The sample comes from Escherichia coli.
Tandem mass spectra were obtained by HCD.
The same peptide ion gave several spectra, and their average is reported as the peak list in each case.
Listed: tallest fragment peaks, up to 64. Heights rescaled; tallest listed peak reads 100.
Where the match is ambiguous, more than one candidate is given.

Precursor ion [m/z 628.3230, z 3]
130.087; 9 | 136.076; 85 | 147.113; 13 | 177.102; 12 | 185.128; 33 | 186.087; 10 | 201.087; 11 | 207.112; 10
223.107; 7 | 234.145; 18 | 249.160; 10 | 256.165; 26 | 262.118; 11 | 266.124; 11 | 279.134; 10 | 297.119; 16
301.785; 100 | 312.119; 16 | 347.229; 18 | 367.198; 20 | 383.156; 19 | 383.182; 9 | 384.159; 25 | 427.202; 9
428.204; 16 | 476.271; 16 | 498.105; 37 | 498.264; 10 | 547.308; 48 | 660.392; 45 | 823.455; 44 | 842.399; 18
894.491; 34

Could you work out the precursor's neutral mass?
It comes to 1881.947 Da, via (m/z − 1.00728) × 3.

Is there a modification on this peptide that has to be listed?
The answer is no.

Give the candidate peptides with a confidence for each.
  QGQLDSVGGFAYLAELSK (prob. 99%)

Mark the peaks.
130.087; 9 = y1-17 | 136.076; 85 = Imm-Y | 147.113; 13 = y1 | 177.102; 12 = n/a | 185.128; 33 = LA internal | 186.087; 10 = b2 | 201.087; 11 = AE internal | 207.112; 10 = n/a
223.107; 7 = n/a | 234.145; 18 = y2 | 249.160; 10 = n/a | 256.165; 26 = n/a | 262.118; 11 = GGF internal | 266.124; 11 = n/a | 279.134; 10 = n/a | 297.119; 16 = b3-17
301.785; 100 = n/a | 312.119; 16 = n/a | 347.229; 18 = y3 | 367.198; 20 = n/a | 383.156; 19 = n/a | 383.182; 9 = n/a | 384.159; 25 = n/a | 427.202; 9 = n/a
428.204; 16 = n/a | 476.271; 16 = y4 | 498.105; 37 = n/a | 498.264; 10 = n/a | 547.308; 48 = y5 | 660.392; 45 = y6 | 823.455; 44 = y7 | 842.399; 18 = b9
894.491; 34 = y8

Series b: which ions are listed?
b2 and b9.

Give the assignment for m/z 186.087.
Peak at m/z 186.087, assigned b2: the first 2 residues (QG), charge 1+.